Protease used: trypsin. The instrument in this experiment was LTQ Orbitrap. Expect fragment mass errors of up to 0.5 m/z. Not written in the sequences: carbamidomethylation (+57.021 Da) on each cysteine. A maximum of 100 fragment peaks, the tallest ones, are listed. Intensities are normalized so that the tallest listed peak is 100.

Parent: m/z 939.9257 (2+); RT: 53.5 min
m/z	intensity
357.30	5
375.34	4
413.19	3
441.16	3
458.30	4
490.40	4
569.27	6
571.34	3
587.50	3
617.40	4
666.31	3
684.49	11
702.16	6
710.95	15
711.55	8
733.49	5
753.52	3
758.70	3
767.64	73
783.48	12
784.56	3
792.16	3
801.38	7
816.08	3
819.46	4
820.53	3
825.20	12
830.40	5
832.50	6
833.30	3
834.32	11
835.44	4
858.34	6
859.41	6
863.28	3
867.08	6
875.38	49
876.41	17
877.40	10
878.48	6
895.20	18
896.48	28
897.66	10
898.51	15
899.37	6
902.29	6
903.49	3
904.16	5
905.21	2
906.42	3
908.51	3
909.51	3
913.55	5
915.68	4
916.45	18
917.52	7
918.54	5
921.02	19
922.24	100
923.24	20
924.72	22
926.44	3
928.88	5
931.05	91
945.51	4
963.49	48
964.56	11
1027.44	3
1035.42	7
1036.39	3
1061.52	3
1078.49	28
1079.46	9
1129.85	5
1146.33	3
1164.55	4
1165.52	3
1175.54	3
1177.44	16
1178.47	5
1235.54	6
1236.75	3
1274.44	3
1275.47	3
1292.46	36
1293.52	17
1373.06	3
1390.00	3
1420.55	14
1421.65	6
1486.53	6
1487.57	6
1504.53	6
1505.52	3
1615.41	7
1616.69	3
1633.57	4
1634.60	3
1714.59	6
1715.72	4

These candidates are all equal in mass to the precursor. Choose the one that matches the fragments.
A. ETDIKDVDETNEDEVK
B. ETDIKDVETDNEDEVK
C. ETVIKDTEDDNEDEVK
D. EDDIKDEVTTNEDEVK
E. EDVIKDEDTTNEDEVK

Answer: A (ETDIKDVDETNEDEVK).

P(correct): 99%
Peaks accounted for: 834.32 y7 | 963.49 y8 | 1078.49 y9 | 1177.44 y10 | 1292.46 y11 | 1420.55 y12 | 710.95 y12^2+ | 767.64 y13^2+ | 825.20 y14^2+ | 875.38 y15^2+ | 801.38 b7 | 916.45 b8 | 1504.53 b13 | 1633.57 b14 | 1274.44 y11-H2O | 441.16 b4-H2O | 569.27 b5-H2O | 898.51 b8-H2O | 1027.44 b9-H2O | 1486.53 b13-H2O | 1714.59 b15-H2O | 931.05 parent-H2O^2+ | 835.44 y7 iso1 | 917.52 b8 iso1 | 964.56 y8 iso1 | 1079.46 y9 iso1 | 1178.47 y10 iso1 | 1293.52 y11 iso1 | 1421.65 y12 iso1 | 1505.52 b13 iso1 | 1634.60 b14 iso1